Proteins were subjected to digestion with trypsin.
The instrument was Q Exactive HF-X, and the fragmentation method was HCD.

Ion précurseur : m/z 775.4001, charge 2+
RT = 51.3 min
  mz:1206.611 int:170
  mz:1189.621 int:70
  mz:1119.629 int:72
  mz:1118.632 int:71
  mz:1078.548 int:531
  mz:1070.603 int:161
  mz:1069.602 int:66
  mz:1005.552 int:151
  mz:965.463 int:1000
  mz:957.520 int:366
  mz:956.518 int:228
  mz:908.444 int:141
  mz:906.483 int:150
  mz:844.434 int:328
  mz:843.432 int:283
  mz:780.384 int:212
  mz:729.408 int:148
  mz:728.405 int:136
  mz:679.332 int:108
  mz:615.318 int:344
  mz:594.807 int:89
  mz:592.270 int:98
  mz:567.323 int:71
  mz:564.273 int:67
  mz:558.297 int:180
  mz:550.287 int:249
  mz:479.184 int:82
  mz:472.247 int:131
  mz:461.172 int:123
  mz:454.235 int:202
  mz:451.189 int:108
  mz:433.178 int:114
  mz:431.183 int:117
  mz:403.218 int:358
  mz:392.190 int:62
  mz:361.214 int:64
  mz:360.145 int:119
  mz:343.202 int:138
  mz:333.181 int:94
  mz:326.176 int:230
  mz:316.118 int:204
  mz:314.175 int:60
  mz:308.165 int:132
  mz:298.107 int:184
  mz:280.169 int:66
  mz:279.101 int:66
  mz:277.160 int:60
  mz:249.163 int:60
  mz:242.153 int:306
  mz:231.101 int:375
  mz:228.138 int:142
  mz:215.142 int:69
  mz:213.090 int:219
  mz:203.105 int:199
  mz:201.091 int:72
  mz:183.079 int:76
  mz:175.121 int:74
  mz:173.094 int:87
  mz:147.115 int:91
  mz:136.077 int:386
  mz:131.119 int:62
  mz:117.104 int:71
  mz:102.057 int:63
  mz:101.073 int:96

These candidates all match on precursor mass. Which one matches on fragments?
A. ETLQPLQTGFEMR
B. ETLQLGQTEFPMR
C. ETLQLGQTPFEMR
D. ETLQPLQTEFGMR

Option B: ETLQLGQTEFPMR. Matched b and y fragment ions: 5 for A, 11 for B, 9 for C and 5 for D.

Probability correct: 0.99
Matched peaks:
101.07 → imm(Q)
102.06 → a1
175.12 → y1
203.11 → a2
213.09 → b2-H2O
215.14 → int TL
231.10 → b2
242.15 → int LQ
326.18 → b3-H2O
343.20 → int TLQ
403.22 → y3
454.24 → b4-H2O
472.25 → b4
550.29 → y4
567.32 → b5-H2O
594.81 → y10-H2O++
679.33 → y5
780.38 → y6
908.44 → y7
965.46 → y8
1078.55 → y9
1206.61 → y10
Probable second peptide in the scan: EADYLIDIGPGAGEK (2+), giving y1 147.12, b2 201.09, b3 316.12, y3 333.18, b4 479.18, y6 558.30, b5 592.27, y7 615.32, y8 728.41, y9 843.43, y10 956.52, y11 1069.60